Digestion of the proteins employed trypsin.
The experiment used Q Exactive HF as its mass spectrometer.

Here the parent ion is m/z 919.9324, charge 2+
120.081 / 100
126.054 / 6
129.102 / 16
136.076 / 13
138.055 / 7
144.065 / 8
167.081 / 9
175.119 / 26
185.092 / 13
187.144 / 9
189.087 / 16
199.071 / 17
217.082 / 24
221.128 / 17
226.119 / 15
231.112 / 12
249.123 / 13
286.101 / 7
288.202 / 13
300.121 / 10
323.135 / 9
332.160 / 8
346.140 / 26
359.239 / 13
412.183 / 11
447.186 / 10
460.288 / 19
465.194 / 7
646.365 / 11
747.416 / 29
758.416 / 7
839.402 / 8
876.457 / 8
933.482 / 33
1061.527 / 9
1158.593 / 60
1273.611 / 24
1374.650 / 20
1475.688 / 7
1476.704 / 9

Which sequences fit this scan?
DTFTTS(+27.99)PQGETWTAIR
Probability correct: 0.90

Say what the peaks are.
immonium F at 120.081, y1+ at 175.119, a2+ at 189.087, b2-H2O+ at 199.071, b2+ at 217.082, TF-CO internal at 221.128, PQ internal at 226.119, TF-H2O internal at 231.112, TF internal at 249.123, y2+ at 288.202, b3-H2O+ at 346.140, y3+ at 359.239, PQGE internal at 412.183, b4-H2O+ at 447.186, y4+ at 460.288, b4+ at 465.194, y5+ at 646.365, y6+ at 747.416, y7+ at 876.457, y8+ at 933.482, y9+ at 1061.527, y10+ at 1158.593, y11+ at 1273.611, y12+ at 1374.650, y13+ at 1475.688, y13+ iso1 at 1476.704

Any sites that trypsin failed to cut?
Zero.

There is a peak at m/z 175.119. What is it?
The annotation at m/z 175.119 is y1+, which stands for the last residue (R), charge 1+.